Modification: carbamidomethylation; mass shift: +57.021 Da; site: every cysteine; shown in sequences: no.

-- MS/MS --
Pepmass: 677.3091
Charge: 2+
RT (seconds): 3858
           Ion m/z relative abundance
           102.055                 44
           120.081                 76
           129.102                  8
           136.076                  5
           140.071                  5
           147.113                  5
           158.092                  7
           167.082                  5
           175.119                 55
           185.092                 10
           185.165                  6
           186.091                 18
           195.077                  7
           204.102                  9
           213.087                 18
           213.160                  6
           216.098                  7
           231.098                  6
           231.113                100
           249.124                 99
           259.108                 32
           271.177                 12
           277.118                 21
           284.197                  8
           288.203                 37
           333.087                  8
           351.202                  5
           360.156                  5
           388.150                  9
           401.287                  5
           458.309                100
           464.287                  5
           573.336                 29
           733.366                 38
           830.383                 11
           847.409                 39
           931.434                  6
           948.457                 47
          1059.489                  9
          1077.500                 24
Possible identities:
* EFETNCDGILR [99%]
Mods: only the fixed ones | Monoisotopic mass: 1352.6031 Da | Precursor mass error: +0.4 ppm | Bond coverage: 9 of 10 | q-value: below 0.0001 | Neutral mass: 1352.604 Da | Order not fixed by the main ion series: E1-F2
Fragment assignments:
y4 458.31
a2 249.12
imm. F 120.08
y1 175.12
y8 948.46
a1 102.06
y7 847.41
y6 733.37
y2 288.20
b2-H2O 259.11
y5 573.34
y9 1077.50
b2 277.12
internal ET-H2O 213.09
y2-NH3 271.18
y7-NH3 830.38
b3-H2O 388.15
y9-H2O 1059.49
internal GIL 284.20
internal CDG 333.09
y1-NH3 158.09
internal TN 216.10
internal ET 231.10
y8-NH3 931.43
y3 401.29

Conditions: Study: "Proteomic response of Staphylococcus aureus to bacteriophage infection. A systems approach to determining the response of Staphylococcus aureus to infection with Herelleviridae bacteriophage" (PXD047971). Source species: Staphylococcus aureus. Experimental condition: strain: SA191REV (sequence type 239); material: cells; medium: LB. Protease: trypsin. Spectrometer: Q Exactive HF.